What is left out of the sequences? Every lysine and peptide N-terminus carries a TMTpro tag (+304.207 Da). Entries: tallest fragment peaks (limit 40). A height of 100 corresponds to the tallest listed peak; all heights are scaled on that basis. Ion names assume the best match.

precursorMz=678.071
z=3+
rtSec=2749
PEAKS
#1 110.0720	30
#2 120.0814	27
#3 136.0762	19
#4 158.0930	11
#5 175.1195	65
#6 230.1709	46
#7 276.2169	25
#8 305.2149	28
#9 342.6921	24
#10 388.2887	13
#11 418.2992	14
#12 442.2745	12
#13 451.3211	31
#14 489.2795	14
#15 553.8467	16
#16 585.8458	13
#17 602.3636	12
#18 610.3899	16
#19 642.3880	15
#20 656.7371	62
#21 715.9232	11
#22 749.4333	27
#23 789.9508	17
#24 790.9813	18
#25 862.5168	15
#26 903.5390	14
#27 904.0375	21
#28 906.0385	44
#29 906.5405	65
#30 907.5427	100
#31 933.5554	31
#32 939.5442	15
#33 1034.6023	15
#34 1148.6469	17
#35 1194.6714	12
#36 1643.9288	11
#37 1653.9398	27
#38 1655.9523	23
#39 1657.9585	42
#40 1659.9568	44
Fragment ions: y1 +R (175.1195) | y4 +NIS (489.2795) | y5 +I (602.3636) | y6 +F (749.4333) | y7 +I (862.5168) | y8 +A (933.5554) | y9 +T (1034.6023) | y10 +N (1148.6469) | y11(2+) +K (790.9813) | b5(2+) (585.8458) | b6(2+) +I (642.3880) | b7(2+) +F (715.9232) | b9 +IN (1657.9585) | y1-NH3 (158.0930) | precursor-CH4SO(3+) (656.7371) | imm(F) (120.0814) | tag ion (305.2149)
Proposed peptide: M(+15.99)KNTAIFINISR
Chance of being right: 99%
Also possible: none
Intensity explained: 40%
Bonds covered: 10 of 11
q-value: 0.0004
Precursor neutral mass: 2031.191 Da
Residues whose order the peaks leave open: I10-S11

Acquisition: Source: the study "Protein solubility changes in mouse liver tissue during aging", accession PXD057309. The sample material stems from Mus musculus. Liver fractions run on short gels, in-gel trypsin digestion, TMT 18-plex labelling, pooled, basic pH reverse-phase offline fractionation, nano C18 acidic LC-MS/MS (90 min) in data-dependent HCD mode. Conditions of this sample: run type: fraction series; material: liver; fraction: 22. Digested with trypsin. Precursors were fragmented using HCD; instrument: Orbitrap Exploris 480.